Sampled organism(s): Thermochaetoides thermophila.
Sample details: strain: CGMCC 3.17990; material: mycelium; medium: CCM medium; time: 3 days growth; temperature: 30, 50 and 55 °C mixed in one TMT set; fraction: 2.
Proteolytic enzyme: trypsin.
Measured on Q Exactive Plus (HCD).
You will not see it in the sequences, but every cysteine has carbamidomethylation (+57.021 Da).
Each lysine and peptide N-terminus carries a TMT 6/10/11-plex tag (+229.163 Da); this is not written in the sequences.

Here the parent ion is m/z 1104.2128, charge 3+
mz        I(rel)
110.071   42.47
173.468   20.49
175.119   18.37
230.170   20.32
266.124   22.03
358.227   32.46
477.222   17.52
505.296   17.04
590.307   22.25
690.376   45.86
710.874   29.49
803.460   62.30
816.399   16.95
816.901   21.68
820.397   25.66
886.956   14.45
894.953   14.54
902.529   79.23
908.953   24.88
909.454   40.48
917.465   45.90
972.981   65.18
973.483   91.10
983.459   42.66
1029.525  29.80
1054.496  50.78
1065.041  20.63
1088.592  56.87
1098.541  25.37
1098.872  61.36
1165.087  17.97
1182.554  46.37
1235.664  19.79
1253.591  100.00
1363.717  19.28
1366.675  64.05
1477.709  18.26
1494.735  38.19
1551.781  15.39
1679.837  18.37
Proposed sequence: QFGQLVGEFQGMQHQIAQAYTEICAAR
Estimated confidence: 0.99
Close rivals: n/a
Mods: only the fixed ones
Elemental formula: C142[13C]4H225N40[15N]O43S2
Calculated monoisotopic mass: 3309.6226 Da
Mass error: -1.8 ppm
Intensity explained: 90%
Measured neutral mass: 3309.617 Da
Peak labels: 110.071 -> H immonium, 175.119 -> y1, 230.170 -> intact tag, 266.124 -> internal QH, 358.227 -> b1, 477.222 -> y4, 505.296 -> b2, 590.307 -> y5, 690.376 -> b4, 803.460 -> b5, 816.399 -> y14++, 816.901 -> y14++ M+1, 820.397 -> y7, 902.529 -> b6, 908.953 -> b14++, 909.454 -> b14++ M+1, 972.981 -> b15++, 973.483 -> b15++ M+1, 983.459 -> y8, 1029.525 -> b16++, 1054.496 -> y9, 1065.041 -> b17++, 1088.592 -> b8, 1098.541 -> precursor-NH3+++, 1098.872 -> precursor-NH3+++ M+1, 1182.554 -> y10, 1235.664 -> b9, 1253.591 -> y11, 1363.717 -> b10, 1366.675 -> y12, 1477.709 -> y13-NH3, 1494.735 -> y13, 1551.781 -> b12, 1679.837 -> b13